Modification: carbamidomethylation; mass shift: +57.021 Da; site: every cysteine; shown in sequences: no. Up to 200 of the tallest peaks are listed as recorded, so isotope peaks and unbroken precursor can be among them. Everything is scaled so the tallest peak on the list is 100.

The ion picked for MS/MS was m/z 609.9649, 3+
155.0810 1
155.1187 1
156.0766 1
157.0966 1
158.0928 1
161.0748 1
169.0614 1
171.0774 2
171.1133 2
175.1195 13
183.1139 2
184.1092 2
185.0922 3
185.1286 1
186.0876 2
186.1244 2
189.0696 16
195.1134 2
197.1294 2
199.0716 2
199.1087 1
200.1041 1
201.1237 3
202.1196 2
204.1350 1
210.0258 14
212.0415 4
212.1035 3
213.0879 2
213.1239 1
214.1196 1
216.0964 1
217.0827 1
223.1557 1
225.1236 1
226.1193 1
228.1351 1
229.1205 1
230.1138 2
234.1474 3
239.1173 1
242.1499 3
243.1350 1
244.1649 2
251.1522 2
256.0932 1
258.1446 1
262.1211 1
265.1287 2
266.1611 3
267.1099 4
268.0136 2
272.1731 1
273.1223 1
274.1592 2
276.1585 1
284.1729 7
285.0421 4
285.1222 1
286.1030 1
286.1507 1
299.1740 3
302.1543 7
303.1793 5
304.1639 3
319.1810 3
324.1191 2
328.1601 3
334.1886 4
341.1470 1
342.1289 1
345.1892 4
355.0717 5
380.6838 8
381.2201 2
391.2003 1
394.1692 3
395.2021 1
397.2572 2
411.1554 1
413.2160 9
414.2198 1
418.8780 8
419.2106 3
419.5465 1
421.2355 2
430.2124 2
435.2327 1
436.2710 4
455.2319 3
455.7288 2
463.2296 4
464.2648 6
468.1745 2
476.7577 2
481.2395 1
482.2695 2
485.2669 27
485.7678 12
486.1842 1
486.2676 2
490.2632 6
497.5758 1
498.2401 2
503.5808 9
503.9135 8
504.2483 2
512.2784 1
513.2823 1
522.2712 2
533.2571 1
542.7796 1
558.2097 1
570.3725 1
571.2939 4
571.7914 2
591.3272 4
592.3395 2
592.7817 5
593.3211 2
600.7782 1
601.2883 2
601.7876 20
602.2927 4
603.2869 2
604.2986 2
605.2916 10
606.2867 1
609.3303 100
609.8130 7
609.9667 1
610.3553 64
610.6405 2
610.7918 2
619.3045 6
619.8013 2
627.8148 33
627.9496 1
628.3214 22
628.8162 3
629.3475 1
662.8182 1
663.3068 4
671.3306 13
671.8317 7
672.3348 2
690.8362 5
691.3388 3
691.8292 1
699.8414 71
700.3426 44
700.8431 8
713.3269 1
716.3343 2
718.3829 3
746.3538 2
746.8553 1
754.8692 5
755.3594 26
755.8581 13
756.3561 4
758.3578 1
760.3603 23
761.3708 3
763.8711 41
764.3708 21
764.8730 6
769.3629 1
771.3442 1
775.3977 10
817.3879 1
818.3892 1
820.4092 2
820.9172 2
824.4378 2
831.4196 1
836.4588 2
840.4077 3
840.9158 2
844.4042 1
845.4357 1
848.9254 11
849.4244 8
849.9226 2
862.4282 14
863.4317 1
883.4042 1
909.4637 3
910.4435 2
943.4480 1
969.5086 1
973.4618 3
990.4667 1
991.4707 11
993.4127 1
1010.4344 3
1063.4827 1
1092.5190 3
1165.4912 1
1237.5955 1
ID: MGIQGSP(ox)GDQGRP(ox)GIP(ox)GR (favoured, 75%); anything else (outside chance, 25%)
Neutral mass: 1826.873 Da
Annotation: 699.8414 -> y(14)^2; 700.3426 -> y(14)^2+i; 763.8711 -> y(15)^2; 627.8148 -> y(12)^2; 485.2669 -> y(9)^2; 755.3594 -> y(15)-NH3^2; 628.3214 -> y(12)^2+i; 764.3708 -> y(15)^2+i; 189.0696 -> b(2); 175.1195 -> y(1); 755.8581 -> y(15)-NH3^2+i; 671.3306 -> y(13)^2; 485.7678 -> y(9)^2+i; 848.9254 -> y(17)^2; 700.8431 -> y(14)^2+2i; 849.4244 -> y(17)^2+i; 671.8317 -> y(13)^2+i; 302.1543 -> b(3); 619.3045 -> y(12)-NH3^2; 764.8730 -> y(15)^2+2i; 754.8692 -> y(15)-H2O^2; 690.8362 -> y(14)-H2O^2; 345.1892 -> y(3); 571.2939 -> y(11)^2; 756.3561 -> y(15)-NH3^2+2i; 242.1499 -> int. IQ; 691.3388 -> y(14)-H2O^2+i; 328.1601 -> y(3)-NH3; 299.1740 -> int. GIQ; 840.4077 -> y(17)-NH3^2; 849.9226 -> y(17)^2+2i; 186.0876 -> int. QG; 274.1592 -> a(3); 820.4092 -> y(16)^2; 171.0774 -> int. P(ox)G; 171.1133 -> int. GI; 619.8013 -> y(12)-NH3^2+i; 840.9158 -> y(17)-NH3^2+i; 820.9172 -> y(16)^2+i; 421.2355 -> y(8)^2; 486.2676 -> y(9)^2+2i; 571.7914 -> y(11)^2+i; 672.3348 -> y(13)^2+2i; 476.7577 -> y(9)-NH3^2; 430.2124 -> b(4); 824.4378 -> y(8)-NH3; 158.0928 -> y(1)-NH3; 161.0748 -> a(2); 542.7796 -> y(10)^2; 818.3892 -> b(17)-H2O^2; 286.1030 -> int. P(ox)GD; 609.9667 -> prec^3; 1237.5955 -> y(12)-NH3; 662.8182 -> y(13)-NH3^2; 273.1223 -> int. QGS; 600.7782 -> b(12)^2

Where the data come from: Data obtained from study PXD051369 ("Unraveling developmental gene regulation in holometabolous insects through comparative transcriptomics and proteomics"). Species of origin: Bombyx mori. Conditions of this sample: material: whole animal; time: pupa, day 3 post-pupation; stage: pupa. Peptides were generated by digestion with trypsin. Precursors were fragmented using HCD; instrument: Orbitrap Exploris 480.